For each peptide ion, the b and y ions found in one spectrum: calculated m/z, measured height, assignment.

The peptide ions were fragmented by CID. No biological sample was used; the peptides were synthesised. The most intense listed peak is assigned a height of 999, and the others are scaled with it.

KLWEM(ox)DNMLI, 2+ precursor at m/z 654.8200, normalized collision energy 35
BEGIN PEAKS
MZ=242.186|INT=245 <b(2)>
MZ=245.186|INT=120 <y(2)>
MZ=376.226|INT=19 <y(3)>
MZ=410.189|INT=230 <b(6)^2>
MZ=428.266|INT=149 <b(3)>
MZ=467.210|INT=22 <b(7)^2>
MZ=490.269|INT=74 <y(4)>
MZ=532.731|INT=627 <b(8)^2>
MZ=557.308|INT=273 <b(4)>
MZ=589.273|INT=999 <b(9)^2>
MZ=605.296|INT=70 <y(5)>
MZ=704.344|INT=6 <b(5)>
MZ=752.332|INT=143 <y(6)>
MZ=819.371|INT=18 <b(6)>
MZ=881.374|INT=139 <y(7)>
MZ=933.413|INT=20 <b(7)>
MZ=1064.454|INT=369 <b(8)>
MZ=1067.454|INT=74 <y(8)>
MZ=1177.538|INT=189 <b(9)>
MZ=1180.538|INT=6 <y(9)>
END PEAKS

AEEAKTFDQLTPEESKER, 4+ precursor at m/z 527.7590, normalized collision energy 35
BEGIN PEAKS
MZ=173.768|INT=5 <y(4)^3>
MZ=175.119|INT=29 <y(1)>
MZ=201.087|INT=78 <b(2)>
MZ=216.782|INT=5 <y(5)^3>
MZ=260.148|INT=7 <y(4)^2>
MZ=265.134|INT=3 <b(5)^2>
MZ=292.147|INT=5 <y(7)^3>
MZ=304.162|INT=25 <y(2)>
MZ=315.658|INT=9 <b(6)^2>
MZ=324.669|INT=5 <y(5)^2>
MZ=325.830|INT=6 <y(8)^3>
MZ=330.130|INT=16 <b(3)>
MZ=363.524|INT=7 <y(9)^3>
MZ=389.190|INT=8 <y(6)^2>
MZ=389.193|INT=8 <b(7)^2>
MZ=401.167|INT=16 <b(4)>
MZ=406.210|INT=14 <y(10)^3>
MZ=432.257|INT=9 <y(3)>
MZ=437.717|INT=96 <y(7)^2>
MZ=444.553|INT=18 <y(11)^3>
MZ=446.706|INT=10 <b(8)^2>
MZ=488.241|INT=127 <y(8)^2>
MZ=493.576|INT=17 <y(12)^3>
MZ=519.289|INT=164 <y(4)>
MZ=527.258|INT=1 <y(13)^3>
MZ=544.783|INT=72 <y(9)^2>
MZ=567.277|INT=14 <b(10)^2>
MZ=569.956|INT=50 <y(14)^3>
MZ=593.635|INT=188 <y(15)^3>
MZ=602.292|INT=8 <b(16)^3>
MZ=608.812|INT=31 <y(10)^2>
MZ=617.801|INT=16 <b(11)^2>
MZ=636.650|INT=999 <y(16)^3>
MZ=645.306|INT=51 <b(17)^3>
MZ=648.331|INT=12 <y(5)>
MZ=666.326|INT=22 <y(11)^2>
MZ=666.328|INT=22 <b(12)^2>
MZ=679.664|INT=36 <y(17)^3>
MZ=739.860|INT=7 <y(12)^2>
MZ=777.374|INT=12 <y(6)>
MZ=777.378|INT=12 <b(7)>
MZ=790.384|INT=9 <y(13)^2>
MZ=795.370|INT=5 <b(14)^2>
MZ=854.431|INT=6 <y(14)^2>
MZ=874.427|INT=16 <y(7)>
MZ=892.405|INT=6 <b(8)>
MZ=902.934|INT=1 <b(16)^2>
MZ=954.471|INT=1 <y(16)^2>
MZ=967.455|INT=1 <b(17)^2>
MZ=975.474|INT=2 <y(8)>
MZ=1018.992|INT=1 <y(17)^2>
MZ=1020.463|INT=9 <b(9)>
MZ=1133.547|INT=1 <b(10)>
MZ=1216.617|INT=1 <y(10)>
MZ=1234.595|INT=1 <b(11)>
END PEAKS

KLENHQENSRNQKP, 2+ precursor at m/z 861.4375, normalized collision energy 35
BEGIN PEAKS
MZ=242.186|INT=2 <b(2)>
MZ=244.166|INT=31 <y(2)>
MZ=371.229|INT=7 <b(3)>
MZ=372.224|INT=9 <y(3)>
MZ=422.225|INT=12 <y(7)^2>
MZ=440.220|INT=21 <b(7)^2>
MZ=485.272|INT=20 <b(4)>
MZ=486.267|INT=159 <y(4)>
MZ=497.241|INT=3 <b(8)^2>
MZ=550.776|INT=5 <y(9)^2>
MZ=619.305|INT=17 <y(10)^2>
MZ=622.331|INT=74 <b(5)>
MZ=642.368|INT=12 <y(5)>
MZ=676.327|INT=13 <y(11)^2>
MZ=729.400|INT=42 <y(6)>
MZ=739.858|INT=20 <b(12)^2>
MZ=750.389|INT=52 <b(6)>
MZ=797.390|INT=105 <y(13)^2>
MZ=803.906|INT=999 <b(13)^2>
MZ=843.443|INT=308 <y(7)>
MZ=879.432|INT=7 <b(7)>
MZ=972.486|INT=71 <y(8)>
MZ=993.475|INT=10 <b(8)>
MZ=1080.507|INT=6 <b(9)>
MZ=1100.544|INT=65 <y(9)>
MZ=1236.608|INT=467 <b(10)>
MZ=1237.603|INT=139 <y(10)>
MZ=1350.651|INT=32 <b(11)>
MZ=1351.646|INT=4 <y(11)>
MZ=1478.709|INT=103 <b(12)>
MZ=1480.689|INT=12 <y(12)>
MZ=1593.773|INT=134 <y(13)>
MZ=1606.804|INT=11 <b(13)>
END PEAKS

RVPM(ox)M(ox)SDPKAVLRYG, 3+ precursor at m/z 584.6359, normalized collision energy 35
BEGIN PEAKS
MZ=177.118|INT=1 <b(3)^2>
MZ=198.106|INT=1 <y(3)^2>
MZ=239.103|INT=3 <y(2)>
MZ=250.636|INT=1 <b(4)^2>
MZ=256.177|INT=5 <b(2)>
MZ=304.182|INT=1 <y(5)^2>
MZ=324.154|INT=2 <b(5)^2>
MZ=353.230|INT=4 <b(3)>
MZ=395.204|INT=16 <y(3)>
MZ=403.748|INT=48 <y(7)^2>
MZ=425.183|INT=5 <b(7)^2>
MZ=452.274|INT=999 <y(8)^2>
MZ=473.710|INT=6 <b(8)^2>
MZ=500.265|INT=8 <b(4)>
MZ=508.288|INT=36 <y(4)>
MZ=537.757|INT=16 <b(9)^2>
MZ=553.304|INT=9 <y(10)^2>
MZ=573.276|INT=6 <b(10)^2>
MZ=607.356|INT=61 <y(5)>
MZ=626.821|INT=5 <y(11)^2>
MZ=647.300|INT=2 <b(5)>
MZ=678.393|INT=246 <y(6)>
MZ=679.352|INT=94 <b(12)^2>
MZ=700.339|INT=1 <y(12)^2>
MZ=734.332|INT=3 <b(6)>
MZ=748.865|INT=12 <y(13)^2>
MZ=757.403|INT=3 <b(13)^2>
MZ=798.400|INT=5 <y(14)^2>
MZ=806.488|INT=13 <y(7)>
MZ=849.359|INT=575 <b(7)>
MZ=903.541|INT=10 <y(8)>
MZ=946.412|INT=3 <b(8)>
MZ=1018.568|INT=1 <y(9)>
MZ=1074.507|INT=1 <b(9)>
END PEAKS

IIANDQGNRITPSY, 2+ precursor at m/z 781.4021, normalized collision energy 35
BEGIN PEAKS
MZ=227.175|INT=3 <b(2)>
MZ=269.113|INT=31 <y(2)>
MZ=298.213|INT=6 <b(3)>
MZ=366.166|INT=424 <y(3)>
MZ=412.255|INT=4 <b(4)>
MZ=454.235|INT=1 <y(8)^2>
MZ=467.214|INT=103 <y(4)>
MZ=491.757|INT=5 <b(9)^2>
MZ=518.265|INT=1 <y(9)^2>
MZ=527.282|INT=21 <b(5)>
MZ=548.299|INT=4 <b(10)^2>
MZ=575.778|INT=1 <y(10)^2>
MZ=580.298|INT=11 <y(5)>
MZ=598.823|INT=35 <b(11)^2>
MZ=632.799|INT=14 <y(11)^2>
MZ=647.349|INT=23 <b(12)^2>
MZ=655.341|INT=9 <b(6)>
MZ=668.318|INT=84 <y(12)^2>
MZ=690.865|INT=64 <b(13)^2>
MZ=712.362|INT=3 <b(7)>
MZ=724.860|INT=6 <y(13)^2>
MZ=736.399|INT=27 <y(6)>
MZ=826.405|INT=8 <b(8)>
MZ=850.442|INT=11 <y(7)>
MZ=907.463|INT=47 <y(8)>
MZ=982.506|INT=52 <b(9)>
MZ=1035.522|INT=46 <y(9)>
MZ=1095.591|INT=189 <b(10)>
MZ=1150.549|INT=22 <y(10)>
MZ=1196.638|INT=999 <b(11)>
MZ=1264.592|INT=27 <y(11)>
MZ=1335.629|INT=48 <y(12)>
MZ=1380.723|INT=1 <b(13)>
END PEAKS

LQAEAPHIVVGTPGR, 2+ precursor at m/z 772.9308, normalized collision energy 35
BEGIN PEAKS
MZ=232.140|INT=19 <y(2)>
MZ=242.150|INT=33 <b(2)>
MZ=313.187|INT=91 <b(3)>
MZ=329.193|INT=182 <y(3)>
MZ=343.203|INT=36 <y(7)^2>
MZ=374.193|INT=27 <b(7)^2>
MZ=430.241|INT=88 <y(4)>
MZ=442.230|INT=84 <b(4)>
MZ=468.275|INT=50 <y(9)^2>
MZ=480.269|INT=64 <b(9)^2>
MZ=487.262|INT=406 <y(5)>
MZ=513.267|INT=157 <b(5)>
MZ=516.801|INT=185 <y(10)^2>
MZ=552.320|INT=55 <y(11)^2>
MZ=558.314|INT=77 <b(11)^2>
MZ=586.331|INT=476 <y(6)>
MZ=610.320|INT=47 <b(6)>
MZ=616.841|INT=295 <y(12)^2>
MZ=652.359|INT=370 <y(13)^2>
MZ=657.364|INT=176 <b(13)^2>
MZ=685.399|INT=467 <y(7)>
MZ=716.389|INT=999 <y(14)^2>
MZ=747.378|INT=95 <b(7)>
MZ=798.483|INT=167 <y(8)>
MZ=860.462|INT=270 <b(8)>
MZ=935.542|INT=96 <y(9)>
MZ=959.531|INT=153 <b(9)>
MZ=1032.595|INT=972 <y(10)>
MZ=1058.599|INT=338 <b(10)>
MZ=1103.632|INT=173 <y(11)>
MZ=1115.621|INT=35 <b(11)>
MZ=1216.668|INT=134 <b(12)>
MZ=1232.675|INT=183 <y(12)>
MZ=1303.712|INT=175 <y(13)>
MZ=1313.721|INT=24 <b(13)>
MZ=1370.743|INT=9 <b(14)>
MZ=1431.770|INT=6 <y(14)>
END PEAKS

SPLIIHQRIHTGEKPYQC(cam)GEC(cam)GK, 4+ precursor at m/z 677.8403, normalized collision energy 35
BEGIN PEAKS
MZ=204.134|INT=26 <y(2)>
MZ=247.107|INT=12 <y(4)^2>
MZ=298.176|INT=150 <b(3)>
MZ=315.859|INT=19 <b(8)^3>
MZ=331.205|INT=23 <b(6)^2>
MZ=353.554|INT=4 <b(9)^3>
MZ=364.165|INT=61 <y(3)>
MZ=395.235|INT=11 <b(7)^2>
MZ=399.240|INT=31 <b(10)^3>
MZ=409.515|INT=22 <y(10)^3>
MZ=411.260|INT=127 <b(4)>
MZ=451.930|INT=39 <b(12)^3>
MZ=471.536|INT=15 <y(12)^3>
MZ=493.208|INT=11 <y(4)>
MZ=494.944|INT=40 <b(13)^3>
MZ=501.194|INT=62 <y(8)^2>
MZ=505.219|INT=41 <y(13)^3>
MZ=524.344|INT=78 <b(5)>
MZ=529.827|INT=61 <b(9)^2>
MZ=537.642|INT=52 <b(14)^3>
MZ=550.229|INT=189 <y(5)>
MZ=550.905|INT=146 <y(14)^3>
MZ=598.357|INT=60 <b(10)^2>
MZ=624.348|INT=190 <b(16)^3>
MZ=648.880|INT=42 <b(11)^2>
MZ=661.403|INT=619 <b(6)>
MZ=667.034|INT=326 <b(17)^3>
MZ=683.319|INT=25 <y(17)^3>
MZ=706.800|INT=51 <y(12)^2>
MZ=710.260|INT=89 <y(6)>
MZ=720.377|INT=69 <b(18)^3>
MZ=729.006|INT=560 <y(18)^3>
MZ=739.385|INT=52 <b(19)^3>
MZ=741.912|INT=34 <b(13)^2>
MZ=757.324|INT=196 <y(13)^2>
MZ=766.700|INT=999 <y(19)^3>
MZ=782.399|INT=164 <b(20)^3>
MZ=789.462|INT=33 <b(7)>
MZ=804.395|INT=405 <y(20)^3>
MZ=805.960|INT=97 <b(14)^2>
MZ=825.854|INT=81 <y(14)^2>
MZ=838.318|INT=61 <y(7)>
MZ=842.090|INT=492 <y(21)^3>
MZ=854.486|INT=102 <b(15)^2>
MZ=854.750|INT=102 <b(22)^3>
MZ=874.441|INT=52 <y(22)^3>
MZ=882.396|INT=45 <y(15)^2>
MZ=945.563|INT=43 <b(8)>
MZ=960.446|INT=19 <y(16)^2>
MZ=1000.047|INT=11 <b(17)^2>
MZ=1001.382|INT=50 <y(8)>
MZ=1024.475|INT=21 <y(17)^2>
MZ=1058.647|INT=25 <b(9)>
MZ=1093.005|INT=34 <y(18)^2>
MZ=1098.434|INT=90 <y(9)>
MZ=1108.573|INT=19 <b(19)^2>
MZ=1149.547|INT=7 <y(19)^2>
MZ=1195.706|INT=11 <b(10)>
MZ=1226.529|INT=21 <y(10)>
MZ=1412.593|INT=4 <y(12)>
MZ=1482.818|INT=4 <b(13)>
MZ=1513.641|INT=4 <y(13)>
END PEAKS

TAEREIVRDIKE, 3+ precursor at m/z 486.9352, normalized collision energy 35
BEGIN PEAKS
MZ=148.060|INT=40 <y(1)>
MZ=173.092|INT=9 <b(2)>
MZ=195.123|INT=3 <y(3)^2>
MZ=276.155|INT=15 <y(2)>
MZ=294.143|INT=1 <b(5)^2>
MZ=302.135|INT=4 <b(3)>
MZ=350.685|INT=4 <b(6)^2>
MZ=389.239|INT=143 <y(3)>
MZ=400.219|INT=5 <b(7)^2>
MZ=436.764|INT=46 <y(7)^2>
MZ=458.236|INT=5 <b(4)>
MZ=478.270|INT=19 <b(8)^2>
MZ=501.285|INT=1 <y(8)^2>
MZ=504.266|INT=3 <y(4)>
MZ=535.783|INT=607 <b(9)^2>
MZ=579.336|INT=31 <y(9)^2>
MZ=587.278|INT=38 <b(5)>
MZ=592.325|INT=95 <b(10)^2>
MZ=643.857|INT=35 <y(10)^2>
MZ=656.373|INT=999 <b(11)^2>
MZ=660.367|INT=4 <y(5)>
MZ=679.375|INT=22 <y(11)^2>
MZ=700.362|INT=8 <b(6)>
MZ=759.436|INT=6 <y(6)>
MZ=799.431|INT=4 <b(7)>
MZ=872.520|INT=1 <y(7)>
MZ=955.532|INT=1 <b(8)>
END PEAKS

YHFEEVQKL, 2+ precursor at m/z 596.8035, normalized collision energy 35
BEGIN PEAKS
MZ=244.166|INT=6 <y(4)^2>
MZ=260.197|INT=157 <y(2)>
MZ=301.130|INT=726 <b(2)>
MZ=388.255|INT=56 <y(3)>
MZ=403.179|INT=2 <b(6)^2>
MZ=448.198|INT=199 <b(3)>
MZ=467.209|INT=5 <b(7)^2>
MZ=487.324|INT=102 <y(4)>
MZ=515.272|INT=383 <y(8)^2>
MZ=531.256|INT=114 <b(8)^2>
MZ=577.241|INT=56 <b(4)>
MZ=616.366|INT=69 <y(5)>
MZ=706.283|INT=109 <b(5)>
MZ=745.409|INT=166 <y(6)>
MZ=805.352|INT=235 <b(6)>
MZ=892.477|INT=999 <y(7)>
MZ=933.410|INT=541 <b(7)>
MZ=1029.536|INT=4 <y(8)>
MZ=1061.505|INT=49 <b(8)>
END PEAKS

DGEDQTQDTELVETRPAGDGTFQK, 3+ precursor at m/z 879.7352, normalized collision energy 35
BEGIN PEAKS
MZ=275.171|INT=4 <y(2)>
MZ=302.098|INT=64 <b(3)>
MZ=348.172|INT=4 <y(6)^2>
MZ=376.682|INT=4 <y(7)^2>
MZ=412.201|INT=1 <y(8)^2>
MZ=417.125|INT=117 <b(4)>
MZ=422.240|INT=8 <y(3)>
MZ=460.727|INT=14 <y(9)^2>
MZ=523.287|INT=2 <y(4)>
MZ=538.778|INT=131 <y(10)^2>
MZ=545.184|INT=127 <b(5)>
MZ=580.309|INT=239 <y(5)>
MZ=589.302|INT=306 <y(11)^2>
MZ=646.231|INT=132 <b(6)>
MZ=653.823|INT=999 <y(12)^2>
MZ=695.336|INT=15 <y(6)>
MZ=703.357|INT=395 <y(13)^2>
MZ=752.357|INT=37 <y(7)>
MZ=759.899|INT=388 <y(14)^2>
MZ=774.290|INT=162 <b(7)>
MZ=823.394|INT=34 <y(8)>
MZ=874.944|INT=2 <y(16)^2>
MZ=889.317|INT=21 <b(8)>
MZ=920.447|INT=182 <y(9)>
MZ=990.365|INT=53 <b(9)>
MZ=1029.448|INT=108 <b(19)^2>
MZ=1076.548|INT=14 <y(10)>
MZ=1119.407|INT=41 <b(10)>
MZ=1177.596|INT=34 <y(11)>
MZ=1182.017|INT=5 <b(22)^2>
MZ=1232.491|INT=75 <b(11)>
MZ=1233.075|INT=75 <y(22)^2>
MZ=1246.046|INT=25 <b(23)^2>
MZ=1261.586|INT=3 <y(23)^2>
MZ=1306.639|INT=12 <y(12)>
MZ=1331.560|INT=120 <b(12)>
MZ=1405.707|INT=7 <y(13)>
MZ=1460.602|INT=21 <b(13)>
MZ=1518.791|INT=2 <y(14)>
MZ=1561.650|INT=18 <b(14)>
MZ=1717.751|INT=4 <b(15)>
END PEAKS

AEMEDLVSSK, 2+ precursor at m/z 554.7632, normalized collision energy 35
BEGIN PEAKS
MZ=201.087|INT=233 <b(2)>
MZ=234.145|INT=34 <y(2)>
MZ=267.168|INT=1 <y(5)^2>
MZ=321.177|INT=340 <y(3)>
MZ=332.127|INT=45 <b(3)>
MZ=389.203|INT=1 <y(7)^2>
MZ=420.245|INT=130 <y(4)>
MZ=454.723|INT=439 <y(8)^2>
MZ=461.170|INT=72 <b(4)>
MZ=519.245|INT=41 <y(9)^2>
MZ=533.329|INT=59 <y(5)>
MZ=576.197|INT=36 <b(5)>
MZ=648.356|INT=211 <y(6)>
MZ=689.281|INT=92 <b(6)>
MZ=777.399|INT=352 <y(7)>
MZ=788.349|INT=280 <b(7)>
MZ=875.382|INT=42 <b(8)>
MZ=908.439|INT=999 <y(8)>
MZ=962.414|INT=11 <b(9)>
MZ=1037.482|INT=5 <y(9)>
END PEAKS

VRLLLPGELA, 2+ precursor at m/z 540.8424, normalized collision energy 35
BEGIN PEAKS
MZ=203.139|INT=64 <y(2)>
MZ=256.177|INT=8 <b(2)>
MZ=332.182|INT=4 <y(3)>
MZ=346.745|INT=1 <b(6)^2>
MZ=369.261|INT=13 <b(3)>
MZ=375.255|INT=4 <b(7)^2>
MZ=389.203|INT=6 <y(4)>
MZ=439.777|INT=152 <b(8)^2>
MZ=482.345|INT=219 <b(4)>
MZ=486.256|INT=674 <y(5)>
MZ=496.319|INT=999 <b(9)^2>
MZ=595.429|INT=750 <b(5)>
MZ=599.340|INT=113 <y(6)>
MZ=692.482|INT=7 <b(6)>
MZ=712.424|INT=3 <y(7)>
MZ=749.503|INT=10 <b(7)>
MZ=825.508|INT=9 <y(8)>
MZ=878.546|INT=279 <b(8)>
MZ=981.609|INT=1 <y(9)>
MZ=991.630|INT=5 <b(9)>
END PEAKS

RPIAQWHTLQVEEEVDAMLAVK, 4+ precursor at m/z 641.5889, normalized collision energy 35
BEGIN PEAKS
MZ=184.126|INT=1 <b(3)^2>
MZ=246.181|INT=37 <y(2)>
MZ=254.161|INT=13 <b(2)>
MZ=281.175|INT=3 <y(5)^2>
MZ=297.165|INT=6 <b(7)^3>
MZ=317.218|INT=59 <y(3)>
MZ=367.245|INT=21 <b(3)>
MZ=374.207|INT=20 <y(7)^2>
MZ=411.228|INT=19 <b(10)^3>
MZ=423.741|INT=123 <y(8)^2>
MZ=430.302|INT=115 <y(4)>
MZ=438.282|INT=17 <b(4)>
MZ=444.251|INT=30 <b(11)^3>
MZ=445.243|INT=28 <b(7)^2>
MZ=487.265|INT=91 <b(12)^3>
MZ=488.263|INT=60 <y(9)^2>
MZ=530.279|INT=153 <b(13)^3>
MZ=552.309|INT=65 <b(9)^2>
MZ=561.343|INT=219 <y(5)>
MZ=566.341|INT=76 <b(5)>
MZ=604.645|INT=48 <y(16)^3>
MZ=606.316|INT=203 <b(15)^3>
MZ=616.338|INT=288 <b(10)^2>
MZ=617.305|INT=148 <y(11)^2>
MZ=632.380|INT=778 <y(6)>
MZ=644.659|INT=21 <b(16)^3>
MZ=709.358|INT=51 <y(18)^3>
MZ=712.018|INT=150 <b(18)^3>
MZ=730.394|INT=436 <b(12)^2>
MZ=730.869|INT=436 <y(13)^2>
MZ=747.407|INT=639 <y(7)>
MZ=749.712|INT=171 <b(19)^3>
MZ=752.420|INT=66 <b(6)>
MZ=770.731|INT=20 <y(20)^3>
MZ=773.391|INT=485 <b(20)^3>
MZ=787.411|INT=167 <y(14)^2>
MZ=794.915|INT=299 <b(13)^2>
MZ=837.935|INT=38 <y(15)^2>
MZ=846.475|INT=164 <y(8)>
MZ=859.436|INT=999 <b(14)^2>
MZ=889.479|INT=40 <b(7)>
MZ=906.464|INT=20 <y(16)^2>
MZ=966.484|INT=55 <b(16)^2>
MZ=975.518|INT=35 <y(9)>
MZ=990.527|INT=11 <b(8)>
MZ=999.504|INT=20 <y(17)^2>
MZ=1002.003|INT=101 <b(17)^2>
MZ=1063.533|INT=4 <y(18)^2>
MZ=1104.561|INT=27 <y(10)>
MZ=1124.065|INT=10 <b(19)^2>
MZ=1155.594|INT=7 <y(20)^2>
MZ=1233.603|INT=5 <y(11)>
MZ=1330.738|INT=1 <b(11)>
END PEAKS

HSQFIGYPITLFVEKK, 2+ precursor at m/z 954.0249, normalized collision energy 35
BEGIN PEAKS
MZ=275.208|INT=13 <y(2)>
MZ=353.157|INT=60 <b(3)>
MZ=404.250|INT=41 <y(3)>
MZ=489.305|INT=27 <y(8)^2>
MZ=500.225|INT=196 <b(4)>
MZ=503.319|INT=80 <y(4)>
MZ=522.269|INT=27 <b(9)^2>
MZ=572.793|INT=56 <b(10)^2>
MZ=613.309|INT=321 <b(5)>
MZ=619.363|INT=27 <y(10)^2>
MZ=629.335|INT=26 <b(11)^2>
MZ=650.387|INT=134 <y(5)>
MZ=670.331|INT=139 <b(6)>
MZ=704.416|INT=30 <y(12)^2>
MZ=752.403|INT=41 <b(13)^2>
MZ=763.471|INT=73 <y(6)>
MZ=777.950|INT=33 <y(13)^2>
MZ=833.394|INT=763 <b(7)>
MZ=864.519|INT=166 <y(7)>
MZ=880.972|INT=173 <b(15)^2>
MZ=885.495|INT=319 <y(15)^2>
MZ=930.447|INT=179 <b(8)>
MZ=977.603|INT=25 <y(8)>
MZ=1043.531|INT=140 <b(9)>
MZ=1074.656|INT=865 <y(9)>
MZ=1144.579|INT=119 <b(10)>
MZ=1237.719|INT=249 <y(10)>
MZ=1257.663|INT=179 <b(11)>
MZ=1294.741|INT=999 <y(11)>
MZ=1404.731|INT=149 <b(12)>
MZ=1407.825|INT=309 <y(12)>
MZ=1503.799|INT=144 <b(13)>
MZ=1554.893|INT=252 <y(13)>
MZ=1632.842|INT=185 <b(14)>
MZ=1682.952|INT=115 <y(14)>
MZ=1760.937|INT=54 <b(15)>
MZ=1769.984|INT=34 <y(15)>
END PEAKS